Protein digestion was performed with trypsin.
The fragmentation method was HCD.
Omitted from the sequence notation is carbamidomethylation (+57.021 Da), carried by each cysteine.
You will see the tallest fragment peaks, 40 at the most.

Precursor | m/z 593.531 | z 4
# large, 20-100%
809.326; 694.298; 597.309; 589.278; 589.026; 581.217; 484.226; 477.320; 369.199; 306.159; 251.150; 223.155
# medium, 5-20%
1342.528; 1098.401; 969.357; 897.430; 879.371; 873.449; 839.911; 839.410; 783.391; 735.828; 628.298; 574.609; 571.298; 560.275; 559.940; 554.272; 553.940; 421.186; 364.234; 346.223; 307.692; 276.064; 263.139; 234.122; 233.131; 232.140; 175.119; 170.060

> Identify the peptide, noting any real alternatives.
HILIHTGEKPFECDICDMR (0.99)

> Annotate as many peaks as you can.
  175.119 y1
  223.155 a2
  251.150 b2
  276.064 CD internal
  306.159 y2
  307.692 b5²⁺
  346.223 b3-H2O
  364.234 b3
  421.186 y3
  477.320 b4
  559.940 b14³⁺
  560.275 b14³⁺ isotope
  581.217 y4
  589.026 p-H2O⁴⁺
  589.278 p-NH3⁴⁺
  694.298 y5
  809.326 y6
  839.410 b14²⁺
  839.911 b14²⁺ isotope
  879.371 y14²⁺
  969.357 y7
  1098.401 y8
  1342.528 y10